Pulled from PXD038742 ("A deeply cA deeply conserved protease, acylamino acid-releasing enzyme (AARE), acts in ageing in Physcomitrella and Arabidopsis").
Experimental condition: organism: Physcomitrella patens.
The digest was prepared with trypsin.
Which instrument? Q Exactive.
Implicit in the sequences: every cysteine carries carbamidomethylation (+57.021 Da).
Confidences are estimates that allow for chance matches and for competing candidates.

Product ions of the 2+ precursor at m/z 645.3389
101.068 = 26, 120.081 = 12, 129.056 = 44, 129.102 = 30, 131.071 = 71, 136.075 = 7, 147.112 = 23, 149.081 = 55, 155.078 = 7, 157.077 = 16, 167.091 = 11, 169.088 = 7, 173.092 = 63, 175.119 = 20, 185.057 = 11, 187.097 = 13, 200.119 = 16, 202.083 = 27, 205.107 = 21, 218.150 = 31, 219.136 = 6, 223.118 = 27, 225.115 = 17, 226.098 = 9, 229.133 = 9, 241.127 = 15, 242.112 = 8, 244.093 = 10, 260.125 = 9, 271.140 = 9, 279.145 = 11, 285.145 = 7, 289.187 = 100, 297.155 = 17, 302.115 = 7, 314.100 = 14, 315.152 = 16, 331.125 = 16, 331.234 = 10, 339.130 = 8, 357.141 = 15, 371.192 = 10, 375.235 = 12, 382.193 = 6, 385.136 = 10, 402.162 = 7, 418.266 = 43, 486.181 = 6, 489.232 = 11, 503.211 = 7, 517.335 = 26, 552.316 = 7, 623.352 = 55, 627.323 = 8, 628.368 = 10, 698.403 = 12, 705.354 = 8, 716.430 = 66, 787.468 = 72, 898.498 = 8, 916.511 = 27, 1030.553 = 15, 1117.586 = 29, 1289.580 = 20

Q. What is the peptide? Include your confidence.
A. TASNEAAQVSIAK [0.99]

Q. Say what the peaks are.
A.
| m/z | ion |
|---|---|
| 787.47 | y8 |
| 716.43 | y7 |
| 173.09 | b2 |
| 418.27 | y4 |
| 218.15 | y2 |
| 129.10 | y1-H2O |
| 1117.59 | y11 |
| 916.51 | y9 |
| 517.34 | y5 |
| 147.11 | y1 |
| 331.13 | internal SNE |
| 357.14 | b4-NH3 |
| 1030.55 | y10 |
| 628.37 | y6-NH3 |
| 331.23 | y3 |
| 260.13 | b3 |
| 271.14 | internal AAQ |
| 242.11 | b3-H2O |
| 898.50 | y9-H2O |
| 503.21 | b5 |
| 402.16 | internal ASNE |
| 486.18 | b5-NH3 |

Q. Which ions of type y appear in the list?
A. y1, y2, y3, y4, y5, y7, y8, y9, y10 and y11.

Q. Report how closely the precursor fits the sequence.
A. The error is +0.7 ppm relative to the theoretical m/z of 645.3384.

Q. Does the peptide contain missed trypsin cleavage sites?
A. No missed cleavages.

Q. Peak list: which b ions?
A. b2, b3 and b5.